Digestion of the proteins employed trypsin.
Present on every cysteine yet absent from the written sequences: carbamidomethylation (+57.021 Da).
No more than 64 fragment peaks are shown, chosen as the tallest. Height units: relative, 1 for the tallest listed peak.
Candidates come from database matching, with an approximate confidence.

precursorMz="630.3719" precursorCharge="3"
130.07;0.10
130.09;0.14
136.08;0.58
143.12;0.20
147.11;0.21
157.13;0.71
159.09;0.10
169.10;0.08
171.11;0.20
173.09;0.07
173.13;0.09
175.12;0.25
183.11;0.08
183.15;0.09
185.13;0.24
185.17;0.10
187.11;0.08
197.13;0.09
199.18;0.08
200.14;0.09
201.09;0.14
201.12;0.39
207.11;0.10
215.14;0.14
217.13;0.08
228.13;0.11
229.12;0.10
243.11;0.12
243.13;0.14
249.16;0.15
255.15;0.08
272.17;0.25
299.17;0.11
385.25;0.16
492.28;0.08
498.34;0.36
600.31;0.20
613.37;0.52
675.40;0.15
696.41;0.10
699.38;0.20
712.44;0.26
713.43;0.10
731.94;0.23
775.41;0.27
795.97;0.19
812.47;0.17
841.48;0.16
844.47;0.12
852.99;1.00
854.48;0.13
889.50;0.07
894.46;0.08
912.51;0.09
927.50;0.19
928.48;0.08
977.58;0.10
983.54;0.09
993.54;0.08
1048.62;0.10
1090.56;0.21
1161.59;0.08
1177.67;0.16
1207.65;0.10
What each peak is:
| m/z | ion |
|---|---|
| 175.12 | y1 |
| 272.17 | y2 |
| 385.25 | y3 |
| 498.34 | y4 |
| 613.37 | y5 |
| 712.44 | y6 |
| 841.48 | y7 |
| 912.51 | y8 |
| 983.54 | y9 |
| 492.28 | y9++ |
| 675.40 | y12++ |
| 731.94 | y13++ |
| 795.97 | y14++ |
| 852.99 | y15++ |
| 185.13 | b2 |
| 299.17 | b3 |
| 696.41 | b6 |
| 977.58 | b9 |
| 1048.62 | b10 |
| 1177.67 | b11 |
| 255.15 | y2-NH3 |
| 844.47 | y15-NH3++ |
| 157.13 | a2 |
| 173.09 | AE-CO internal |
| 200.14 | IN-CO internal |
| 201.09 | AE internal |
| 201.12 | EV-CO internal |
| 228.13 | IN internal |
| 229.12 | EV internal |
| 243.11 | NQ internal |
Peptide: AINQIRPLAAEVDLIPR (very high)
Molecular formula: C84H145N25O24; Monoisotopic mass: 1888.0894 Da; Bond coverage: 14 of 16; Neutral mass: 1888.094 Da; Stretches of unproven order: A1-I2, P7-L8